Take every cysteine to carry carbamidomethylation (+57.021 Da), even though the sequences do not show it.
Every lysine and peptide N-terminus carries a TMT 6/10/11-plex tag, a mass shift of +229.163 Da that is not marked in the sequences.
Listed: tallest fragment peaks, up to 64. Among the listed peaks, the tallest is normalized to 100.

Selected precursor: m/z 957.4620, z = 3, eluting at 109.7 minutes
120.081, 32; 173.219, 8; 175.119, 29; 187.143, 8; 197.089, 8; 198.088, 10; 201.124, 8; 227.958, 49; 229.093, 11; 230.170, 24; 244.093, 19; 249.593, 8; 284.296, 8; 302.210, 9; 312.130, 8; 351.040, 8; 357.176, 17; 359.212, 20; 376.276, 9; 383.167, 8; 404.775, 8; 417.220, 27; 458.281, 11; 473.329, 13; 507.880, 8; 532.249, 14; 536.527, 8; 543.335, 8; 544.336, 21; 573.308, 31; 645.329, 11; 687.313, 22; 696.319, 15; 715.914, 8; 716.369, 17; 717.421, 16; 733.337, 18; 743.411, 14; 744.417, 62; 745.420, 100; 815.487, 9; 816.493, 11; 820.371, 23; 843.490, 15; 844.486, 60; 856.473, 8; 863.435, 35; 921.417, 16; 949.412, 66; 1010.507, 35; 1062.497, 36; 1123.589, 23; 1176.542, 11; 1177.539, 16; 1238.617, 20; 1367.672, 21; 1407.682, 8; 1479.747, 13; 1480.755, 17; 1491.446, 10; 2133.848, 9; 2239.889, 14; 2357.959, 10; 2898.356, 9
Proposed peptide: EVDCSELNNTLQDIFFAIDQNR
Estimated confidence: very strong
PTMs: only the fixed ones; Monoisotopic mass: 2869.3755 Da; Error: -4.0 ppm; Bonds covered: 18 of 21; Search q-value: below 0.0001; Organism: Drosophila melanogaster; Neutral mass: 2869.364 Da; Stretches of unproven order: N9-T10, L11-Q12, Q20-N21
Labelled peaks: {"175.119": "y1", "417.220": "y3", "532.249": "y4", "645.329": "y5", "716.369": "y6", "863.435": "y7", "1010.507": "y8", "1123.589": "y9", "1238.617": "y10", "1479.747": "y12", "359.212": "b1", "458.281": "b2", "573.308": "b3", "733.337": "b4", "820.371": "b5", "949.412": "b6", "1062.497": "b7", "1176.542": "b8", "921.417": "a6", "357.176": "int(ELN)", "120.081": "imm(F)", "230.170": "tag ion", "1177.539": "b8 iso1", "1480.755": "y12 iso1"}

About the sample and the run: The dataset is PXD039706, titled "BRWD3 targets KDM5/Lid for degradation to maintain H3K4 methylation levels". Sample: Drosophila melanogaster. Sample conditions: material: embryos; time: 18-24 h after egg laying; extract: anti-HA immunoprecipitation; mixed conditions: BRWD3-HA IP and Oregon-R control IP, 3 replicates each. Proteins were digested with trypsin. Data were collected with HCD fragmentation on Orbitrap Fusion.